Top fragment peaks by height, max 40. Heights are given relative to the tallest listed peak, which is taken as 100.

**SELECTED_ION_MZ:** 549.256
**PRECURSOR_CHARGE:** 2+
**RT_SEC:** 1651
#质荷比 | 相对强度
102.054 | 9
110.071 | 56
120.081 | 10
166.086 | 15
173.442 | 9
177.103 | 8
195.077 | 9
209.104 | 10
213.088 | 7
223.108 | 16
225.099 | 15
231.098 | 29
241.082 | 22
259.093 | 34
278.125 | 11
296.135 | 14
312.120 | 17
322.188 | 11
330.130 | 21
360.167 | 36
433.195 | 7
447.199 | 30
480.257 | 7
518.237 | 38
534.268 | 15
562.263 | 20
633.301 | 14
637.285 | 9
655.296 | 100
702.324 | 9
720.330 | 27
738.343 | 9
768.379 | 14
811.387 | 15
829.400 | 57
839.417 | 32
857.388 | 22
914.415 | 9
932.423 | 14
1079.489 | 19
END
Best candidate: EEALHASHGF
Assignment confidence: very strong
Mods: none
Formula: C48H68N14O16
Cleavages seen: 8 of 9
Protein: NADH dehydrogenase [ubiquinone] 1 alpha subcomplex subunit 13 (NDUFA13, Q9P0J0)
Protein's organism: Homo sapiens
Residues the ladder does not order: none
Peak identities:
102.054 → a1
110.071 → immonium H
120.081 → immonium F
166.086 → y1
209.104 → internal HA
223.108 → y2
225.099 → internal SH
231.098 → a2
241.082 → b2-18
259.093 → b2
278.125 → internal HAS-18
296.135 → internal HAS
312.120 → b3-18
322.188 → internal ALH
330.130 → b3
360.167 → y3
433.195 → internal HASH
447.199 → y4
518.237 → y5
562.263 → b5-18
633.301 → b6-18
637.285 → y6-18
655.296 → y6
720.330 → b7-18
738.343 → b7
768.379 → y7
839.417 → y8
857.388 → b8-18
914.415 → b9-18
932.423 → b9

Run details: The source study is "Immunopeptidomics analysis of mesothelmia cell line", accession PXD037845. Origin (species): Homo sapiens. Note that the peptides were measured with no protease digestion. For these measurements the instrument was Orbitrap Fusion.